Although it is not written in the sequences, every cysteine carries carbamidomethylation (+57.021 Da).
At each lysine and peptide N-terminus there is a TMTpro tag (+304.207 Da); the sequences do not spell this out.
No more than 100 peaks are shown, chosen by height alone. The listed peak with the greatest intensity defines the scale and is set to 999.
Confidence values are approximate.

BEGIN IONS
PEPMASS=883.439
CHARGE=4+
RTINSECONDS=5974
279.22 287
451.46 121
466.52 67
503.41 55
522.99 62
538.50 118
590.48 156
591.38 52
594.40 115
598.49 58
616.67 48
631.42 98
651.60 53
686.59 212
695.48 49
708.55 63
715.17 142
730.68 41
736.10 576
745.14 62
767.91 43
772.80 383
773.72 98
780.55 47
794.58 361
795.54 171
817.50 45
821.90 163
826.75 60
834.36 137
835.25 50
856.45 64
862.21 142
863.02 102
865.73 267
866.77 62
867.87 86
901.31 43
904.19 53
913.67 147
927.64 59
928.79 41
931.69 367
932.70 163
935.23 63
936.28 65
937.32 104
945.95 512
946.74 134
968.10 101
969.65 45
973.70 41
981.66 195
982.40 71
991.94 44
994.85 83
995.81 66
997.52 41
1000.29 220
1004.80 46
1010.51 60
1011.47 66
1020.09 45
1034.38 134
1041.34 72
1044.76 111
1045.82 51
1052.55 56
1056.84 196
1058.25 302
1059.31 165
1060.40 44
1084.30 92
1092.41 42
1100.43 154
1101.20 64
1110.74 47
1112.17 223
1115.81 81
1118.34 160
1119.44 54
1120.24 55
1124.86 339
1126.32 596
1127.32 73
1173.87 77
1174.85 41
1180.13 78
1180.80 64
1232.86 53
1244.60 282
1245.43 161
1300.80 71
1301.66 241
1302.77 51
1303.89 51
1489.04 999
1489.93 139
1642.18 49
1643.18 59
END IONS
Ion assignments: {"503.41": "y4", "631.42": "y5", "794.58": "y6", "931.69": "y7", "1044.76": "y8", "522.99": "y8++", "1173.87": "y9", "708.55": "y11++", "821.90": "y13++", "994.85": "y15++", "590.48": "b3", "715.17": "b7++", "865.73": "b9++", "945.95": "b10++", "1300.80": "b16++", "772.80": "b8++ or y12++", "591.38": "b3 isotope", "795.54": "y6 isotope", "932.70": "y7 isotope", "1045.82": "y8 isotope", "1174.85": "y9 isotope"}
Interpretation: GLDYENKDWCPELEELHYQAAWR
Confidence: 99%
Molecular formula: C147[13C]14H234N36[15N]4O47S
Theoretical neutral mass: 3529.7222 Da
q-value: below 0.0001
Protein's organism: Homo sapiens
Order not fixed by the main ion series: G1-D3, Y4-K7, P11-E12, L13-E14, A20-R23

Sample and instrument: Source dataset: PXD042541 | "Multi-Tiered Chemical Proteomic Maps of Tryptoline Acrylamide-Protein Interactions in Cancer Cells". This sample is of Homo sapiens origin. Sample conditions: strain: Ramos; material: cells. Protease used: trypsin. Fragmentation method: CID. MS2 resolution: low (0.5 m/z tolerance).